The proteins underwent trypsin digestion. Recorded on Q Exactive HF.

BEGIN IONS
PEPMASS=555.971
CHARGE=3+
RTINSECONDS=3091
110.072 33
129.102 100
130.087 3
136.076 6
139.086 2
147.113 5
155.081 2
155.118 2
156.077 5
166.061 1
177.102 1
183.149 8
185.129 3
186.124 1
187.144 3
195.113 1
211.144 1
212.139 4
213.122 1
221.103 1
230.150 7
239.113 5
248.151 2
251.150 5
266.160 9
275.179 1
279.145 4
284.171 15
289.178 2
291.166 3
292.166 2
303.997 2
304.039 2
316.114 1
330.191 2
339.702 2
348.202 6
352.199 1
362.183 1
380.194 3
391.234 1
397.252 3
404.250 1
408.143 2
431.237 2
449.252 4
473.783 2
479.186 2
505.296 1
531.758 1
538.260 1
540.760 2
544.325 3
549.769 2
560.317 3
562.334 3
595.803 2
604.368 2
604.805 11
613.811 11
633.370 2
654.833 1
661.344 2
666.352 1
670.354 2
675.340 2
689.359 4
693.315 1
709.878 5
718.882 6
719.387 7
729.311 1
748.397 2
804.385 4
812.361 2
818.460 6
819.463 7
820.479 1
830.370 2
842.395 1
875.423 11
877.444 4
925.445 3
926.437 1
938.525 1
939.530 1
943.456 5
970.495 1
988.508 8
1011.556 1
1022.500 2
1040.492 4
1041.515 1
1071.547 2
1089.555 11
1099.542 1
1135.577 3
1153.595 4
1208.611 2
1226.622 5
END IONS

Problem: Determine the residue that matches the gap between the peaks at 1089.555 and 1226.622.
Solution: That is a gap of 137.067, so it matches histidine (H) (residue mass 137.059).

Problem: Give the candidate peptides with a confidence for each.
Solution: TKPIHTLADEYIHK (0.99)

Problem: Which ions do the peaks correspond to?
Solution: 110.072 immonium H, 129.102 y1-H2O, 130.087 y1-NH3, 136.076 immonium Y, 147.113 y1, 212.139 b2-H2O, 213.122 b2-NH3, 230.150 b2, 266.160 y2-H2O, 284.171 y2, 289.178 b5(2+), 316.114 int(ADE), 339.702 b6(2+), 348.202 int(PIH), 352.199 int(IHT), 397.252 y3, 408.143 int(DEY), 449.252 int(PIHT), 560.317 y4, 562.334 int(PIHTL), 604.805 y10-H2O(2+), 613.811 y10(2+), 633.370 int(PIHTLA), 661.344 y11-H2O(2+), 670.354 y11(2+), 689.359 y5, 709.878 y12-H2O(2+), 718.882 y12(2+), 719.387 y12(2+) 13C, 804.385 y6, 875.423 y7, 970.495 y8-H2O, 988.508 y8, 1071.547 y9-H2O, 1089.555 y9, 1208.611 y10-H2O, 1226.622 y10

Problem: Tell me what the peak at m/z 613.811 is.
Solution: m/z 613.811 is y10(2+): the last 10 residues (HTLADEYIHK), charge 2+.

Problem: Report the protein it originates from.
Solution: Cytochrome c biogenesis protein (HCBAA847_0117, A0AAI8QFX9), residues 425 to 438; it is shared, with other genes numbering 1.

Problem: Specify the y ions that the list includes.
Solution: y1, y2, y3, y4, y5, y6, y7, y8, y9, y10, y11 and y12.